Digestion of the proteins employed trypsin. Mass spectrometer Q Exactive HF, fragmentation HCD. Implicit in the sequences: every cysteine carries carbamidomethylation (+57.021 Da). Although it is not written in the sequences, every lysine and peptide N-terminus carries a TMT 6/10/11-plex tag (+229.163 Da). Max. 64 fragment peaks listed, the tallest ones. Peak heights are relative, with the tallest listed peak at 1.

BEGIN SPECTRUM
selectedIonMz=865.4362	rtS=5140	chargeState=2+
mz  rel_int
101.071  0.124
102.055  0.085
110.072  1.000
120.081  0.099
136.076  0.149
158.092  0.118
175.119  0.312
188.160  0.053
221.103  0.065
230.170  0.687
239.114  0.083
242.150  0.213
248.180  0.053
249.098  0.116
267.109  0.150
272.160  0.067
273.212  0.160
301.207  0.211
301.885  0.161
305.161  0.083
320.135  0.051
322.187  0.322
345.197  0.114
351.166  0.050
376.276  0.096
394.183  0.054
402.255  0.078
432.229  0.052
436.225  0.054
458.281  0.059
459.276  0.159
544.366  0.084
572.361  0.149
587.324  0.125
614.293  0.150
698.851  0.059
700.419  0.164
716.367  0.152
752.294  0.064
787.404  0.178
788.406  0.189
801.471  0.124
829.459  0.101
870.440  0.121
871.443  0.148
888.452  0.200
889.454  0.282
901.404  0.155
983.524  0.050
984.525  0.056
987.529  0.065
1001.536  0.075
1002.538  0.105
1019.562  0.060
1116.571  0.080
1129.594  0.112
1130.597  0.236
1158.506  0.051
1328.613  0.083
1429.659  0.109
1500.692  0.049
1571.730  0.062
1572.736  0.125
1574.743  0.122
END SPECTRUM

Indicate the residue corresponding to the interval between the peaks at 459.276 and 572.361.
The gap comes to 113.085. The residue that fits is leucine or isoleucine (L/I), residue mass 113.084.

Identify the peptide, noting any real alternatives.
ATGLQEGTEYEFR (0.99)

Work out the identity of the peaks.
y1 (175.119), y2 (322.187), y4 (614.293), y7 (901.404), y9 (1158.506), y11 (1328.613), y12 (1429.659), b1 (301.207), b2 (402.255), b3 (459.276), b4 (572.361), b5 (700.419), b6 (829.459), b8 (987.529), b9 (1116.571), y1-NH3 (158.092), y2-NH3 (305.161), a1 (273.212), a4 (544.366), a6 (801.471), int. TGL (272.160), imm. Q (101.071), imm. E (102.055), imm. F (120.081), imm. Y (136.076), whole tag (230.170)